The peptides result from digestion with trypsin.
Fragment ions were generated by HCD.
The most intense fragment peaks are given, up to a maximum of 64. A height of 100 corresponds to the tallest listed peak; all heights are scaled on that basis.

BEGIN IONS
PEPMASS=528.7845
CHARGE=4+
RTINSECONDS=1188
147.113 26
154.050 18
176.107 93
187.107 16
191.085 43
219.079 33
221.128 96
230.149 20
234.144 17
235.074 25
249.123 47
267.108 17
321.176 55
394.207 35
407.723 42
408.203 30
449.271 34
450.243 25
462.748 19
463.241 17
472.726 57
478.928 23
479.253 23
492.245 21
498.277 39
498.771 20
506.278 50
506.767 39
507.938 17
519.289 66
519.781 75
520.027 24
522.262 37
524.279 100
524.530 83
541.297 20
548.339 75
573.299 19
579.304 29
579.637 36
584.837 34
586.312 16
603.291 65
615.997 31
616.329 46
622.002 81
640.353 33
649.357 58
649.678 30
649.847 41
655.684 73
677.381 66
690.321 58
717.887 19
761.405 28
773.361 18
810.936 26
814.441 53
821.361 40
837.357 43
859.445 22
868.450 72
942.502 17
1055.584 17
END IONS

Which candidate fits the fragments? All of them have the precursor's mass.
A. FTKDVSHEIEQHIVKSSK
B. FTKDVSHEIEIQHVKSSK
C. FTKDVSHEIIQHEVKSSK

C. Matches among the b and y ions: 22 for A, 22 for B and 27 for C.

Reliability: 99%
Identified fragments:
* 524.279 = p-H2O 4+
* 221.128 = a2
* 524.530 = p-NH3 4+
* 622.002 = y16 3+
* 548.339 = y5
* 519.781 = y9-NH3 2+
* 655.684 = y17 3+
* 868.450 = y15 2+
* 677.381 = y6
* 519.289 = y9-H2O 2+
* 649.357 = y11 2+
* 472.726 = b8 2+
* 321.176 = y3
* 814.441 = y7
* 249.123 = b2
* 407.723 = y7 2+
* 522.262 = b13 3+
* 579.637 = y15 3+ iso1
* 584.837 = y10 2+
* 449.271 = y4
* 640.353 = y11-H2O 2+
* 408.203 = b7 2+
* 579.304 = y15 3+
* 761.405 = y13 2+
* 147.113 = y1
* 810.936 = y14 2+
* 479.253 = b12 3+
* 478.928 = y12 3+
* 859.445 = y15-H2O 2+
* 492.245 = b4
* 230.149 = internal TK
* 717.887 = y12 2+
* 573.299 = b5-H2O
* 462.748 = y8-H2O 2+
* 942.502 = y8
* 507.938 = y13 3+
* 267.108 = internal HE
* 1055.584 = y9
* 463.241 = y8-NH3 2+
* 234.144 = y2
* 187.107 = internal VS